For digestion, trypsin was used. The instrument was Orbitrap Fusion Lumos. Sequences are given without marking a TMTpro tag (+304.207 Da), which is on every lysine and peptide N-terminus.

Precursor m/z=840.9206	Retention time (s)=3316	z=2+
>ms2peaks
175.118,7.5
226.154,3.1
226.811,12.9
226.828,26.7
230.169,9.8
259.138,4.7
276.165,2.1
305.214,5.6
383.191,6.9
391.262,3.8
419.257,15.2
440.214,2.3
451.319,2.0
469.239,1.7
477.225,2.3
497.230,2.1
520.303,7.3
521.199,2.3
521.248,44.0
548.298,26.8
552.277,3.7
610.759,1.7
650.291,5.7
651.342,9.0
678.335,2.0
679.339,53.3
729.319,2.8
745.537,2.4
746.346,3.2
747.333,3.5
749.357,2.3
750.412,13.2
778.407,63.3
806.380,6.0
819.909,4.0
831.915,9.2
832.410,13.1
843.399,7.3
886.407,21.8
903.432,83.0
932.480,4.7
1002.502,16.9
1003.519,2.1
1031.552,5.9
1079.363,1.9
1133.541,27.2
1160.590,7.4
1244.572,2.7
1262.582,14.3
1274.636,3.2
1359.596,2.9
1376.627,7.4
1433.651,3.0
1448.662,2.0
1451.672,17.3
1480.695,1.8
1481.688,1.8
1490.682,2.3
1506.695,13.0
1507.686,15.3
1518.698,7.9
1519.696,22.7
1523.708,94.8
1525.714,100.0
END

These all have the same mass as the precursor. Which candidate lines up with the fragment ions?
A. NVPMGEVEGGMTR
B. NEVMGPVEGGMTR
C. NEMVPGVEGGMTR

C, i.e. NEMVPGVEGGMTR.

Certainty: firm, 99%
Peak assignments:
mz,ion
175.118,y1
276.165,y2
521.248,y5
650.291,y6
749.357,y7
806.380,y8
903.432,y9
1002.502,y10
1133.541,y11
1262.582,y12
419.257,b1
548.298,b2
679.339,b3
778.407,b4
932.480,b6
1031.552,b7
1160.590,b8
1274.636,b10
259.138,y2-17
886.407,y9-17
1244.572,y12-18
391.262,a1
520.303,a2
651.342,a3
750.412,a4
831.915,precursor-18(2+)
832.410,precursor-17(2+)
383.191,internal PGVE
440.214,internal PGVEG
497.230,internal PGVEGG
305.214,tag ion